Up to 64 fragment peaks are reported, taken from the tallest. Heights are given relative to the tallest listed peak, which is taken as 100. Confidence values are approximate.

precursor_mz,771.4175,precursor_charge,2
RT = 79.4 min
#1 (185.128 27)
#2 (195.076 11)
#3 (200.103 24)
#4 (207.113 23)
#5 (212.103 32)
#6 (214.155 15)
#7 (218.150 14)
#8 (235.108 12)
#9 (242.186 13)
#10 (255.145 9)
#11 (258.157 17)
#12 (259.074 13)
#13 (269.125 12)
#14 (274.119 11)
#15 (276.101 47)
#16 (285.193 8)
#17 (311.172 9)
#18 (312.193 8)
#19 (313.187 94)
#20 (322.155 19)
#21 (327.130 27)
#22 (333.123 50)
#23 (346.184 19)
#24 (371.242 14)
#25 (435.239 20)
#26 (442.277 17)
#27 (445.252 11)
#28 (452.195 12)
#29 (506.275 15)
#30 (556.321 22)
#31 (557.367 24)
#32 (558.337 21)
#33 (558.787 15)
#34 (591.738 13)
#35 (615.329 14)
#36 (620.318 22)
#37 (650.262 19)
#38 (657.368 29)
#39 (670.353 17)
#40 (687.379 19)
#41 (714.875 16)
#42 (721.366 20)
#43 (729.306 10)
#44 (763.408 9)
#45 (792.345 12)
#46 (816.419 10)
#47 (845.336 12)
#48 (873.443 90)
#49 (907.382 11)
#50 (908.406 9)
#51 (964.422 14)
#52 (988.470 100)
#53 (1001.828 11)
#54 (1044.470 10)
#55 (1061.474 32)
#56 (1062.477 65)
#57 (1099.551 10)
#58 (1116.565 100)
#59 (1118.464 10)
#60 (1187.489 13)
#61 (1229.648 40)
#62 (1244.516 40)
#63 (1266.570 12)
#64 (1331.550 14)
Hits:
1. IAQIKDGEELVGNR (prob. 99%)
Theoretical neutral mass: 1540.8209 Da
Precursor error: -0.3 ppm
Share of listed intensity explained: 43%
From protein: Protein RecA (recA, O52393)
Protein positions: 241-254
Organism: Chlorobaculum tepidum
Order not fixed by the main ion series: G12-R14
Fragment annotation: b2+ 185.128 | int(AQ) 200.103 | int(IK) 242.186 | a3+ 285.193 | b3+ 313.187 | y3+ 346.184 | y4+ 445.252 | y5+ 558.337 | y10++ 558.787 | y11++ 615.329 | y6-NH3+ 670.353 | y6+ 687.379 | y13++ 714.875 | y7+ 816.419 | y8+ 873.443 | y9+ 988.470 | y10+ 1116.565 | y11+ 1229.648
Likely co-fragmented peptide: M[+15.9949]QGFPGSGISDDDAK, 2+, precursor 770.83. Ions: y2+ 218.150 | b2+ 276.101 | b3+ 333.123 | y6+ 650.262 | y10+ 964.422 | y11+ 1061.474

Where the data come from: Sample origin: Chlorobaculum tepidum TLS. Experimental condition: material: whole cell lysate; time: 20 hours post incubation. The proteins were cleaved with trypsin. Fragmentation technique: HCD.